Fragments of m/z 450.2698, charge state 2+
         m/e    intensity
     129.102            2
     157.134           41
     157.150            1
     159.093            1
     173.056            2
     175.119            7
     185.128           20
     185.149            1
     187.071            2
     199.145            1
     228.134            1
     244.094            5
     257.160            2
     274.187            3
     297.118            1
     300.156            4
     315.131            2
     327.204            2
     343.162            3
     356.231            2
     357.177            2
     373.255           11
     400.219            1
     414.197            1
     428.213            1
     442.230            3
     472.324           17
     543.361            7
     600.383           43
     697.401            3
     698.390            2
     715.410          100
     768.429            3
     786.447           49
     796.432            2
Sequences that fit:
1. LADGAVVVR [almost certain, 99%]
Monoisotopic mass: 898.5236 Da | Error: +1.6 ppm | Intensity explained: 96% | Backbone bonds with an ion: 8 of 8 | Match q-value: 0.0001 | Measured neutral mass: 898.525 Da | Order not fixed by the main ion series: none
Peaks accounted for: y1 175.119; y2 274.187; y3 373.255; y4 472.324; y5 543.361; y6 600.383; y7 715.410; y8 786.447; b2 185.128; b3 300.156; b4 357.177; b5 428.213; y2-NH3 257.160; y3-NH3 356.231; y7-H2O 697.401; y8-H2O 768.429; a2 157.134; a5 400.219; internal DG 173.056; internal AD 187.071; internal VV 199.145; internal GAV 228.134; internal ADG 244.094; internal ADGA 315.131; internal GAVV 327.204; internal DGAV 343.162

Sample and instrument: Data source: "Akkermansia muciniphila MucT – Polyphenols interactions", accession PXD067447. Source organism: Akkermansia muciniphila ATCC BAA-835. Conditions of this sample: strain: MucT (ATCC BAA-835); material: cells; medium: basal medium; treatment: vehicle control; time: 12 h. The sample was digested using trypsin. Precursors were fragmented using HCD; instrument: Orbitrap Exploris 480.